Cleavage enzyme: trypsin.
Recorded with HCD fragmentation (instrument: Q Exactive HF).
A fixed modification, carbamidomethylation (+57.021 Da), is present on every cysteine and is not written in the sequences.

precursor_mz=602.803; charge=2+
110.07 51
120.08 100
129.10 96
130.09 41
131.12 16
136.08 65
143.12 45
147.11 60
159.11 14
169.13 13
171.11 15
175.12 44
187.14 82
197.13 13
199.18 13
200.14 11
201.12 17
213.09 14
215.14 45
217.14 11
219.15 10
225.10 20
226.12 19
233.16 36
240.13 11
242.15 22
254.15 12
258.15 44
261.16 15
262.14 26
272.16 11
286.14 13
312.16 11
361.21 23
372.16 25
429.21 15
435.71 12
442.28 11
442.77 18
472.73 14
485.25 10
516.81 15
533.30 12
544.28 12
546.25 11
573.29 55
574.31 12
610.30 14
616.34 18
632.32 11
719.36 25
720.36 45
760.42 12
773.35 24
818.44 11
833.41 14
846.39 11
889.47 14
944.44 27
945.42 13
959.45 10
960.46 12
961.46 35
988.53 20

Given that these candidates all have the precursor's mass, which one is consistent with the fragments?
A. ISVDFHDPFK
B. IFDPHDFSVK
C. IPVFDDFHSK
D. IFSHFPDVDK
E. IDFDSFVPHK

Select D (IFSHFPDVDK). b and y ions matched to peaks: 3 for A, 6 for B, 2 for C, 12 for D and 2 for E.

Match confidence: confident, 99%
Interpreted peaks:
  120.08 imm. F
  129.10 y1-H2O
  147.11 y1
  573.29 y5
  110.07 imm. H
  720.36 y6
  130.09 y1-NH3
  233.16 a2
  944.44 y8
  262.14 y2
  372.16 int FSH
  361.21 y3
  261.16 b2
  429.21 y7²⁺
  472.73 y8²⁺
  632.32 b5
  546.25 y9²⁺
  485.25 b4